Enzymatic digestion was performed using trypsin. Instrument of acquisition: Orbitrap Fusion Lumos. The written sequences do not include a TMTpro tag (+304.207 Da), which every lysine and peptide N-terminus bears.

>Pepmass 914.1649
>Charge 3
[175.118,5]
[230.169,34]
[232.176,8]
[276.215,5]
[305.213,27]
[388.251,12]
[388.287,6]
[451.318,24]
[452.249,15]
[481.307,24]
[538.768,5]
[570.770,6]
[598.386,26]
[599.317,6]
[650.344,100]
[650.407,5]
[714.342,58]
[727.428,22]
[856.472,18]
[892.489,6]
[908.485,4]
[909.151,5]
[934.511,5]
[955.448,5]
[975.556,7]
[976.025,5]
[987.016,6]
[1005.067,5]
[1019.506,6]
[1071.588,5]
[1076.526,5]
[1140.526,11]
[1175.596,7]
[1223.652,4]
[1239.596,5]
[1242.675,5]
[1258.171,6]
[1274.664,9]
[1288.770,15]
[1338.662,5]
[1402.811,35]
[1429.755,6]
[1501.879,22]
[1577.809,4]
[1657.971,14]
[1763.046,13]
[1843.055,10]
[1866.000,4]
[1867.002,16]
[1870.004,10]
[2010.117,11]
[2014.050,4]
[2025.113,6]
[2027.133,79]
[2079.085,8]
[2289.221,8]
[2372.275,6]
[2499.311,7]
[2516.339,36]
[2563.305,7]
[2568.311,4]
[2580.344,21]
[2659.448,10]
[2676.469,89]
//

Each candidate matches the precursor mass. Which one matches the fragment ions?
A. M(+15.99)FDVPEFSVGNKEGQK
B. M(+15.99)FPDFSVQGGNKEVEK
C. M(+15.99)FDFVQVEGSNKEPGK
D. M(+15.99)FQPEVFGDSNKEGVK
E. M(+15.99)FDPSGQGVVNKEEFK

Pick E, M(+15.99)FDPSGQGVVNKEEFK. Matched b and y ions: 7 for A, 5 for B, 7 for C, 5 for D and 20 for E.

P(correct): 0.99
Fragment matches:
m/z 305.213: whole tag
m/z 451.318: y1
m/z 452.249: b1
m/z 598.386: y2
m/z 599.317: b2
m/z 650.344: b3-CH4SO
m/z 714.342: b3
m/z 727.428: y3
m/z 856.472: y4
m/z 908.485: precursor-NH3(3+)
m/z 955.448: b6
m/z 1005.067: y13-H2O(2+)
m/z 1019.506: b7-CH4SO
m/z 1071.588: y14(2+)
m/z 1076.526: b8-CH4SO
m/z 1140.526: b8
m/z 1175.596: b9-CH4SO
m/z 1239.596: b9
m/z 1274.664: b10-CH4SO
m/z 1288.770: y5
m/z 1338.662: b10
m/z 1402.811: y6
m/z 1501.879: y7
m/z 1657.971: y9
m/z 1843.055: y11
m/z 1867.002: b12-H2O
m/z 2010.117: y13-NH3
m/z 2014.050: b13
m/z 2027.133: y13
m/z 2079.085: b14-CH4SO
m/z 2289.221: y15